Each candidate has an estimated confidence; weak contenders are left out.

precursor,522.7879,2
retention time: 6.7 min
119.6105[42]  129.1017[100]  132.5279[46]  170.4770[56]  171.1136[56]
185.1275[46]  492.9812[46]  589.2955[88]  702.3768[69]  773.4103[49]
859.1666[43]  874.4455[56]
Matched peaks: {"589.2955": "y5", "702.3768": "y6 +I", "773.4103": "y7 +A", "874.4455": "y8 +T", "171.1136": "b2 +VA", "129.1017": "y1-H2O", "185.1275": "int(AI)"}
Hits:
* VATAIQDQAK (fairly high)
Modified residues: none | Elemental formula: C44H77N13O16 | Intensity explained: 67% | Bond coverage: 4 of 9 | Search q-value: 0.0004 | Taxon: Eubacterium maltosivorans | Precursor neutral mass: 1043.561 Da | Order taken from the database: V1-A2, Q6-K10

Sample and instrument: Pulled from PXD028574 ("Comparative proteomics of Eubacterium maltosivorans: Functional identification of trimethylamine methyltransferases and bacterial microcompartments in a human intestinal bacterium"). The sample is from Eubacterium maltosivorans. Conditions of this sample: material: cells; medium: basal medium with 2.5 g/L peptone and 2.5 g/L yeast extract; time: late exponential phase. Proteolysis: trypsin. The measurements used Orbitrap Exploris 480 as the mass spectrometer and HCD for fragmentation.